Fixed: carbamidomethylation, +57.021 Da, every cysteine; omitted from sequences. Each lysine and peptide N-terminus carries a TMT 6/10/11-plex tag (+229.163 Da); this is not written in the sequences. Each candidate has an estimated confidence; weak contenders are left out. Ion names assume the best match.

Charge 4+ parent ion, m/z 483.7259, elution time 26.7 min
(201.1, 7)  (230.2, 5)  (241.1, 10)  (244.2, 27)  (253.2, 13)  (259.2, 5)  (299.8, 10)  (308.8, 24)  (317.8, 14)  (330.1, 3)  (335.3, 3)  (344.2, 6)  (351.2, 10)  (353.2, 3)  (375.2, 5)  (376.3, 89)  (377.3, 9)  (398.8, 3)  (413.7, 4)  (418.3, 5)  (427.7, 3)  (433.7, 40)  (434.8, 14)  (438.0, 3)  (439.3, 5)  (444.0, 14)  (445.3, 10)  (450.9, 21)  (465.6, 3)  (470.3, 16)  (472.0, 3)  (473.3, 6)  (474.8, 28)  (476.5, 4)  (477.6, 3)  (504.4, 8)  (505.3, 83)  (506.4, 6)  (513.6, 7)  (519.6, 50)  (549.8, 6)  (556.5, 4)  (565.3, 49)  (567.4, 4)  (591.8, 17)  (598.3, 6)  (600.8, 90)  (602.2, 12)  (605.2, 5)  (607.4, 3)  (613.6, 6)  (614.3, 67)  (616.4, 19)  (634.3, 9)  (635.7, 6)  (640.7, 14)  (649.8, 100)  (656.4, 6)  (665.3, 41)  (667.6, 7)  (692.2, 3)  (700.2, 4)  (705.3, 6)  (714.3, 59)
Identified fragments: 376.3 y(1) | 505.3 y(2) | 253.2 y(2)^2 | 634.3 y(3) | 317.8 y(3)^2 | 614.3 b(7)^2 | 649.8 b(8)^2 | 714.3 b(9)^2 | 616.4 y(3)-H2O | 565.3 b(7)-H3PO4^2 | 600.8 b(8)-H3PO4^2 | 665.3 b(9)-H3PO4^2 | 640.7 y(8)^2 or b(8)-H2O^2 | 377.3 y(1)+i | 506.4 y(2)+i
Call: ET[+79.9663]LS[+79.9663]LT[+79.9663]LAEEK (good)
Error: -0.2 ppm
Explained intensity: 59%
From protein: Ciliary rootlet coiled-coil protein 2 (CROCC2, H7BZ55)
Measured neutral mass: 1930.874 Da

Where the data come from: The origin of the sample is Homo sapiens. Recorded for this sample: strain: HEK293T; material: cells; extract: phosphopeptide enrichment (Fe-NTA); fraction: 1. The digestion used trypsin. Setup: Orbitrap Fusion Lumos, CID. Fragment masses are of low resolution, good to about 0.5 m/z.